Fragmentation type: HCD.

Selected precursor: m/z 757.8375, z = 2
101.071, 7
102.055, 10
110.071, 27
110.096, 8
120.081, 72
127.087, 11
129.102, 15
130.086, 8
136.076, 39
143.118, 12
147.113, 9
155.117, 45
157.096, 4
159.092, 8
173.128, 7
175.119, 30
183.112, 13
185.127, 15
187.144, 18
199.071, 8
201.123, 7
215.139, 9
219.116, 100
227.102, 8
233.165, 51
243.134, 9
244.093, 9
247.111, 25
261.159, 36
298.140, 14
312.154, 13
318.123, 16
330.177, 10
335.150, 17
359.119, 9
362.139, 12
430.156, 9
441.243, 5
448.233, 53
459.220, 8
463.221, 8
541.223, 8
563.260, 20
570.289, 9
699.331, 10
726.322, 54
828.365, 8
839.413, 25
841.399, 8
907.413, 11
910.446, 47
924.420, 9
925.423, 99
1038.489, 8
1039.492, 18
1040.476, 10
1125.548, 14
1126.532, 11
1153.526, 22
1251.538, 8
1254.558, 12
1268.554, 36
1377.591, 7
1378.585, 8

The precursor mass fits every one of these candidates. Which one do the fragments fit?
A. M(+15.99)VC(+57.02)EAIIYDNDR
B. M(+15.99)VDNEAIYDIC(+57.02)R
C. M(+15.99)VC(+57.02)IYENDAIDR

Select B (M(+15.99)VDNEAIYDIC(+57.02)R). Ion types: b and y; matched: 3 for A, 12 for B and 3 for C.

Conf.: secure, 99%
Explained peaks:
immonium E: 102.055
immonium Y: 136.076
y(1): 175.119
b(2)-CH4SO: 183.112
int(AI): 185.127
a(2): 219.116
int(NE): 244.093
b(2): 247.111
b(3)-CH4SO: 298.140
y(2)-NH3: 318.123
y(2): 335.150
int(DNE): 359.119
b(3): 362.139
int(DNEA): 430.156
y(3): 448.233
int(AIYD): 463.221
b(5)-CH4SO: 541.223
y(4): 563.260
y(5): 726.322
y(6): 839.413
y(7): 910.446
y(8): 1039.492
y(9): 1153.526
y(10)-NH3: 1251.538
y(10): 1268.554